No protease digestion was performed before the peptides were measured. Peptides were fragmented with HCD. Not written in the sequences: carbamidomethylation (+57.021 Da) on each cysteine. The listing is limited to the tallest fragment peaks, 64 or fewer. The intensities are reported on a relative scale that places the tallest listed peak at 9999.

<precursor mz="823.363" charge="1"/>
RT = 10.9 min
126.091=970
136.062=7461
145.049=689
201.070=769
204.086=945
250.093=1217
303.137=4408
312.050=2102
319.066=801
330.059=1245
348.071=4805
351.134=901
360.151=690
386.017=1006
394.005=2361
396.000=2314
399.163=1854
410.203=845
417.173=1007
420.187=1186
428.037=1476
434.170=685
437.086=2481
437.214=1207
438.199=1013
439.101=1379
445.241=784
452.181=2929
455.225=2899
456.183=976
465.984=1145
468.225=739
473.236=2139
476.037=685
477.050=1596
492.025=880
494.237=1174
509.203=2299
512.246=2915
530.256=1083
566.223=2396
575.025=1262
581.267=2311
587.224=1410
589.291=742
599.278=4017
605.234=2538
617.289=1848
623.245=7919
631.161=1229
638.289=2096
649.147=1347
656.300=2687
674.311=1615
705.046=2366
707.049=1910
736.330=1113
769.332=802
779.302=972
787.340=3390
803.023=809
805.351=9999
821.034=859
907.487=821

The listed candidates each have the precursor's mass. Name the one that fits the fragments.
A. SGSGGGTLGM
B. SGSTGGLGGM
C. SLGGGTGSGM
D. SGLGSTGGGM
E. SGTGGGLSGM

It's C: SLGGGTGSGM. Matched b and y ions: 3 for A, 3 for B, 10 for C, 5 for D and 7 for E.

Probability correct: 0.99
Fragment assignments: 351.134 is y(4); 452.181 is y(5); 509.203 is y(6); 566.223 is y(7); 623.245 is y(8); 736.330 is y(9); 473.236 is b(6); 530.256 is b(7); 617.289 is b(8); 674.311 is b(9); 434.170 is y(5)-H2O; 605.234 is y(8)-H2O; 455.225 is b(6)-H2O; 512.246 is b(7)-H2O; 599.278 is b(8)-H2O; 656.300 is b(9)-H2O; 445.241 is a(6); 589.291 is a(8); 805.351 is precursor-H2O